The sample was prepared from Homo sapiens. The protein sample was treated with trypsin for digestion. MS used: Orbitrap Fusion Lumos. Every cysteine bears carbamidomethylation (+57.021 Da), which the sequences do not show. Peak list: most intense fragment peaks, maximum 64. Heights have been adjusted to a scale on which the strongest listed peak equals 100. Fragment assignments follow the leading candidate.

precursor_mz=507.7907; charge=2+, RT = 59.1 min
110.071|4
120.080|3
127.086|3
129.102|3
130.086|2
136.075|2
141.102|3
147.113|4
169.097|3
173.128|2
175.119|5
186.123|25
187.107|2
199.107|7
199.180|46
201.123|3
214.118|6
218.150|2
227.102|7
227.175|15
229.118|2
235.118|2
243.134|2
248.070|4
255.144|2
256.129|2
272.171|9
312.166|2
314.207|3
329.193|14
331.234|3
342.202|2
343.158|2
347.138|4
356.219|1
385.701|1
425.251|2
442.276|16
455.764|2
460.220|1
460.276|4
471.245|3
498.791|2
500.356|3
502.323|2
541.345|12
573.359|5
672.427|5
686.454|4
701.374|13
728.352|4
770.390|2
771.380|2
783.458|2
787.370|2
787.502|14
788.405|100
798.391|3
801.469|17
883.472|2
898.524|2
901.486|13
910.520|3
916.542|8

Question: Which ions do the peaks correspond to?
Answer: 175.119 is y1 +R; 272.171 is y2 +P; 329.193 is y3 +G; 442.276 is y4 +L; 541.345 is y5 +V; 701.374 is y6 +C; 788.405 is y7 +S; 901.486 is y8 +L; 227.175 is b2 +LL; 314.207 is b3 +S; 255.144 is y2-NH3; 312.166 is y3-NH3; 425.251 is y4-NH3; 770.390 is y7-H2O; 771.380 is y7-NH3; 385.701 is y7-H2O++; 883.472 is y8-H2O; 199.180 is a2; 498.791 is parent-H2O++; 173.128 is int(LS-CO); 201.123 is int(LS); 248.070 is int(SC); 347.138 is int(SCV); 460.220 is int(LSCV)

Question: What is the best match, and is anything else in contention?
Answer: LLSCVLGPR
Match probability: 0.99
Could also be: n/a

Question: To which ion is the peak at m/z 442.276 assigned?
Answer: For m/z 442.276, the assignment is y4: the last 4 residues (LGPR), charge 1+.

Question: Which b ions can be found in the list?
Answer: b2 and b3.